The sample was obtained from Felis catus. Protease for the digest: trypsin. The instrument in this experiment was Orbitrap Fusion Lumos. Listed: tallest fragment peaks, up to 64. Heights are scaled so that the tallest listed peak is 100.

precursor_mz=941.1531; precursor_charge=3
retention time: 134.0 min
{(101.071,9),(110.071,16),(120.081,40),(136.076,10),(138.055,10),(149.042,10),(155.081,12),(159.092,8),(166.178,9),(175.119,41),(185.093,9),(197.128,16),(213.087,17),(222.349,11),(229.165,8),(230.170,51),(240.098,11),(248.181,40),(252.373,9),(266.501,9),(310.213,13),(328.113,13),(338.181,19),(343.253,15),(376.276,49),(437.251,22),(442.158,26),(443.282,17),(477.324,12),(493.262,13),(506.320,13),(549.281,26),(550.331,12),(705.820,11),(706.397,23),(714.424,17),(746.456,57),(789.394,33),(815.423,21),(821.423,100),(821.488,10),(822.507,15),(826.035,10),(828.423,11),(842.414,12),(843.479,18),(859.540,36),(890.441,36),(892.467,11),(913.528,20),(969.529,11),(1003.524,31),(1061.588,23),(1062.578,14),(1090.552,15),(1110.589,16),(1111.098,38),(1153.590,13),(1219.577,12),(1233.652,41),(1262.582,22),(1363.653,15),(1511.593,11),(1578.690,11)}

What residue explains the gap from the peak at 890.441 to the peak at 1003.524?
The spacing comes out at 113.083. That corresponds to leucine or isoleucine (L/I), residue mass 113.084.

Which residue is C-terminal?
R, that is, arginine.

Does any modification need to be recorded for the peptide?
Yes. Mods: a TMT 6/10/11-plex tag on the N-terminus.

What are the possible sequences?
[TMT6plex]-AAASSGDTLSEQQLGDSDIPVIVYR
How sure: almost certain, 99%

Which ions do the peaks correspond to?
746.456: y(6)
230.170: whole tag
175.119: y(1)
1233.652: y(11)
890.441: b(8)
859.540: y(7)
789.394: b(7)
1003.524: b(9)
437.251: y(3)
338.181: y(2)
443.282: b(3)
1090.552: b(10)
310.213: internal IPV
550.331: y(4)
136.076: imm(Y)
101.071: imm(Q)